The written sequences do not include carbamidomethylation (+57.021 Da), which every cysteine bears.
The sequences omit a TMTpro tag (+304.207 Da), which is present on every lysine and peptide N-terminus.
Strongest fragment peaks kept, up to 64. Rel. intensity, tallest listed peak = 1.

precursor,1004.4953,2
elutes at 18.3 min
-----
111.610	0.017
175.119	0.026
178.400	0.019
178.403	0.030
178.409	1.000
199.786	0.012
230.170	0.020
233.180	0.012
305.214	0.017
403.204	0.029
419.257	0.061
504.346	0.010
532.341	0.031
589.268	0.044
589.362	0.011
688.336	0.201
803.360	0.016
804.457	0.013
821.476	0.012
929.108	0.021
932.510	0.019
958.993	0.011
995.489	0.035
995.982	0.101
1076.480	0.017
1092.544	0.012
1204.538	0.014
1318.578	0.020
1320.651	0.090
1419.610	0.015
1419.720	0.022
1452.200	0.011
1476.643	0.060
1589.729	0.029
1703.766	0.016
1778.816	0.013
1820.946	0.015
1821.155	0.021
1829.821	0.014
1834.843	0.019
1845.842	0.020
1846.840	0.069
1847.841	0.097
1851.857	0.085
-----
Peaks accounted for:
ion	m/z
y1+	175.12
y3+	403.20
y5+	589.27
y6+	688.34
y7+	803.36
y9+	1076.48
y10+	1204.54
y11+	1318.58
y13+	1476.64
y14+	1589.73
b1+	419.26
b2+	532.34
b3+	589.36
b5+	804.46
b6+	932.51
b7+	1092.54
b9+	1320.65
b10+	1419.72
a2+	504.35
precursor-H2O++	995.49
precursor-NH3++	995.98
tag ion	305.21
Peptide call: NLGTNQCLDVGENNR
Conf.: almost certain
Modifications: only the fixed ones
Chemical formula: C74[13C]7H135N25[15N]2O30S
Calculated monoisotopic mass: 2006.9764 Da
Precursor mass error: -0.2 ppm
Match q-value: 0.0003
Protein match: Polypeptide N-acetylgalactosaminyltransferase 6 (GALNT6, Q8NCL4)
Taxon: Homo sapiens

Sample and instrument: The biological source of the sample is Homo sapiens. The sample: strain: HCT116; material: cell lysate; extract: soluble fraction after 48-58 °C heat gradient; multiplexed treatments: water control, O-acetyl-ADP-ribose, ADP-ribose, nicotinamide, NAD, AMP (1 mM each). Enzymatic digestion was performed using trypsin. For these measurements the instrument was Orbitrap Fusion Lumos and fragmentation was done by HCD.